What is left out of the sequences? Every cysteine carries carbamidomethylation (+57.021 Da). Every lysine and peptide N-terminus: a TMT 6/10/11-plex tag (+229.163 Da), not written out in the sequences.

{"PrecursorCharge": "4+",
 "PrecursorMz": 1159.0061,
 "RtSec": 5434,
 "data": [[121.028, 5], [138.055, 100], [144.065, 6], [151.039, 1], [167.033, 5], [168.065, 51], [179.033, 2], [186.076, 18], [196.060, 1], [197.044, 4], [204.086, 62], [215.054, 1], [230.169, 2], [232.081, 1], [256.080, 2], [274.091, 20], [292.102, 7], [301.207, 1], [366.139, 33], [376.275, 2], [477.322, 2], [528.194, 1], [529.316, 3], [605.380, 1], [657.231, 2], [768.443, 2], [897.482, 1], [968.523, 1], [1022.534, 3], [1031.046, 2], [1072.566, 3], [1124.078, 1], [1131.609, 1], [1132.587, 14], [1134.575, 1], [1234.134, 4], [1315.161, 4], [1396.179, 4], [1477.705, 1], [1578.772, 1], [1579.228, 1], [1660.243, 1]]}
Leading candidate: ALDN[+2569.9046]SSLYAEYQTK via the M+2 peak
Probability correct: 90%
Bonds covered: 8 of 13 | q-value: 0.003 | Observed mass: 4631.995 Da (M+2 peak)
Peak assignments: {"376.275": "y1", "477.322": "y2", "605.380": "y3", "768.443": "y4", "897.482": "y5", "968.523": "y6", "301.207": "b1", "529.316": "b3", "138.055": "ox HexNAc fragment", "144.065": "ox HexNAc fragment", "168.065": "ox HexNAc-2H2O", "186.076": "ox HexNAc-H2O", "204.086": "ox HexNAc", "274.091": "ox NeuAc-H2O", "292.102": "ox NeuAc", "366.139": "ox HexHexNAc", "528.194": "ox Hex2HexNAc", "657.231": "ox HexHexNAcNeuAc", "1031.046": "Y0^2", "1132.587": "Y1^2", "1234.134": "Y2^2", "1315.161": "Y3^2", "1396.179": "Y4^2", "230.169": "tag ion"}

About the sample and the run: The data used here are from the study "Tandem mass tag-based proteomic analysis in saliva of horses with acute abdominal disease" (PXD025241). The sample was taken from Equus caballus. Saliva collected by Salivette; acetone precipitation, DTT reduction, iodoacetamide alkylation, trypsin digestion, TMT 6-plex labelling with pooled internal standard; nano-LC (UltiMate 3000 RSLCnano) with Q Exactive Plus MS/MS. Sample conditions: material: saliva; mixed conditions: acute abdominal disease and healthy horses with pooled internal standard. Digested with trypsin. The instrument used was Q Exactive Plus.